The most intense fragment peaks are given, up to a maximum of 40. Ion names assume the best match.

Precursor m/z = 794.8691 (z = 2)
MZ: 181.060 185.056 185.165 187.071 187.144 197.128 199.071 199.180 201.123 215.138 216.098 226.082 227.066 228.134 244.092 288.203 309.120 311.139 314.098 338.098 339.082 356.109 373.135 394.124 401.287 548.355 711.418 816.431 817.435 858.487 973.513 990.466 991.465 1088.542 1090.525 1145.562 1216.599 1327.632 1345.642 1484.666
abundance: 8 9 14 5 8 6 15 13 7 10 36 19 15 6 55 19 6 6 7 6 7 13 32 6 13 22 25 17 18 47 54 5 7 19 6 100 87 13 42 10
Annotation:
- 216.098: a2
- 226.082: b2-H2O
- 227.066: b2-NH3
- 244.092: b2
- 288.203: y2
- 311.139: internal-FY
- 356.109: b3-NH3
- 373.135: b3
- 401.287: y3
- 548.355: y4
- 711.418: y5
- 858.487: y6
- 973.513: y7
- 1088.542: y8
- 1145.562: y9
- 1216.599: y10
- 1327.632: y11-H2O
- 1345.642: y11
Possible sequences:
#1 NEEAGDDFYFLIR [firm]
Molecular formula: C72H101N17O24 | Backbone bonds with an ion: 10 of 12 | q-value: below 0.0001 | Protein: Lipoprotein, putative (CT0872, Q8KE20) | Measured neutral mass: 1587.724 Da | Stretches of unproven order: N1-E2, I12-R13

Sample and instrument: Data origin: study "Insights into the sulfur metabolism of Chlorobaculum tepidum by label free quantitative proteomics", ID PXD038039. The sample analysed here came from Chlorobaculum tepidum TLS. Conditions of this sample: material: whole cell lysate; time: 20 hours post incubation. The protease used was trypsin. Fragmentation used: HCD.